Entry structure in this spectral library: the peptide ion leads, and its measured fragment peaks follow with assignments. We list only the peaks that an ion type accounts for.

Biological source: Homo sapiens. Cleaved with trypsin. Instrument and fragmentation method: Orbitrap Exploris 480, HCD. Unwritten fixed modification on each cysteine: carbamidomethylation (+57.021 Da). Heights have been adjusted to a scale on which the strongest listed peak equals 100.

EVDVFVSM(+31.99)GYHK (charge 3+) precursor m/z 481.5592
120.081=73 imm. F
129.102=53 y_1-18
130.086=23 y_1-17
136.076=19 imm. Y
147.113=48 y_1
201.123=54 a_2
211.108=30 b_2-18
284.172=12 y_2
326.135=16 b_3-18
362.171=16 DVF internal
377.664=25 y_6(2+)
427.198=21 y_7(2+)
500.732=58 y_8(2+)
504.258=13 y_4
607.779=14 y_10(2+)
667.288=20 y_5
736.310=12 y_6-18
754.319=100 y_6
853.387=29 y_7
1000.457=33 y_8
Assignment confidence: 0.90